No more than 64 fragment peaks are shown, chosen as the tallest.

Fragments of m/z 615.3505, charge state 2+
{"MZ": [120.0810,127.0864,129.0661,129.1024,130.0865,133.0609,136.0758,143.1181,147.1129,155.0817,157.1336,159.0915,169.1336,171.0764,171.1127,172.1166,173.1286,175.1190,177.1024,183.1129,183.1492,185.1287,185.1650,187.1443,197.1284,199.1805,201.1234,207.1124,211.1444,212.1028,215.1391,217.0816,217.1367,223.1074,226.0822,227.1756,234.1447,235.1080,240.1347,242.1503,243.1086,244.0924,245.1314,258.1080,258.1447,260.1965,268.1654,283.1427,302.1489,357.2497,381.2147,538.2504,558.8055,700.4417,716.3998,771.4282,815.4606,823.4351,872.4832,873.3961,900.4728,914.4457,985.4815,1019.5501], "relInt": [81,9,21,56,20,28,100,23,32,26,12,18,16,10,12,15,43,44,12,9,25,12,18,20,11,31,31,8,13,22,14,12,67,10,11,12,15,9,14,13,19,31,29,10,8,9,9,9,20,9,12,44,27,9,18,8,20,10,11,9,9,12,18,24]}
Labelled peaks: 147.11 y1, 260.20 y2, 716.40 y7, 815.46 y8, 1019.55 y10, 558.81 y11++, 211.14 b2, 268.17 b3, 129.10 y1-H2O, 130.09 y1-NH3, 183.15 a2, 242.15 internal-GAL, 302.15 internal-PGF, 120.08 imm F
Rank 1: LPGFVEQAGALK (confidence 0.99)
Mods: none
Chemical formula: C57H92N14O16
Calculated monoisotopic mass: 1228.6816 Da
Intensity explained: 27%
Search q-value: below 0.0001
Species: Mus musculus
Measured neutral mass: 1228.686 Da
Peptide ends: one end was not made by the enzyme

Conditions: Taxonomy: Mus musculus. Sample conditions: material: kidney mitochondrial membranes; genotype: wild type; health: healthy; time: age 4-5 weeks. Enzyme: trypsin. The peptide ions were fragmented by HCD; the mass spectrometer was Q Exactive HF.